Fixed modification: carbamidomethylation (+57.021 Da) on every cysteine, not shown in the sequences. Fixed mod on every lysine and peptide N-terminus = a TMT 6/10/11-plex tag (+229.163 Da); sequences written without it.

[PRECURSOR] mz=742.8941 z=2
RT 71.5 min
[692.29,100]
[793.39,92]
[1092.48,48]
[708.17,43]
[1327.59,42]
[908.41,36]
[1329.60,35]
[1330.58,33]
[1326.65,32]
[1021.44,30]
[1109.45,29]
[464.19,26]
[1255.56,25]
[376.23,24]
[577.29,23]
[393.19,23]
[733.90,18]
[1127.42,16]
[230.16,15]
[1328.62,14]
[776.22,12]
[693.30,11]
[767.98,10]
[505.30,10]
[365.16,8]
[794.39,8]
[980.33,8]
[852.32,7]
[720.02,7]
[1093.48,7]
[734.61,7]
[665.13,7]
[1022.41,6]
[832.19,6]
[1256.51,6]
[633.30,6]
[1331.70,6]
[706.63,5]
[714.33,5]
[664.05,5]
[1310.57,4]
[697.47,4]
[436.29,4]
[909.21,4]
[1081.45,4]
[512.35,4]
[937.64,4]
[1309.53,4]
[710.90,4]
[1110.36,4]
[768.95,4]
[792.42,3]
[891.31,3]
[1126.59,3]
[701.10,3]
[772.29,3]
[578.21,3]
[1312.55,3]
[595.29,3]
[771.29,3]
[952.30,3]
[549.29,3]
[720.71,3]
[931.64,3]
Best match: YALDCQEK
P(correct): 99%
Lower-ranked matches: n/a
Modifications: only the fixed ones
Chemical formula: C59[13C]8H107N13[15N]2O20S
Calculated mass: 1483.7747 Da
Precursor mass error: -0.7 ppm
Share of listed intensity explained: 59%
Bonds covered: 7 of 7
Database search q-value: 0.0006
From protein: Regulator of G-protein signaling 9 (Rgs9, O54828)
Residues: 178-185
Organism: Mus musculus
Measured neutral mass: 1483.774 Da
Stretches of unproven order: none
Annotated peaks:
b4: 692.29
y4: 793.39
y7: 1092.48
y5: 908.41
y6: 1021.44
b7: 1109.45
b2: 464.19
y1: 376.23
b3: 577.29
b1: 393.19
prec-18^2: 733.90
b4 13C: 693.30
y2: 505.30
a1: 365.16
y4 13C: 794.39
b6: 980.33
b5: 852.32
y7 13C: 1093.48
y6 13C: 1022.41
y3: 633.30
a2: 436.29
y5 13C: 909.21
a7: 1081.45
b7 13C: 1110.36
y5-17: 891.31
b3 13C: 578.21
a3: 549.29

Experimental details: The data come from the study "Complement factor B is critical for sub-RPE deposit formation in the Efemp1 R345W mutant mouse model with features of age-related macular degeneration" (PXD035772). The analysed material came from Mus musculus. Whole eyes minus lens; reduction, alkylation, ethanol-chloroform precipitation, trypsin digestion, TMT11 labelling, pooled, high-pH reversed-phase fractionation into 12 fractions, SPS-MS3 on Orbitrap Fusion Lumos. The enzyme used for digestion was trypsin. The mass spectrometer used was Orbitrap Fusion Lumos, with CID as the fragmentation method. MS2 resolution: low (0.5 m/z tolerance).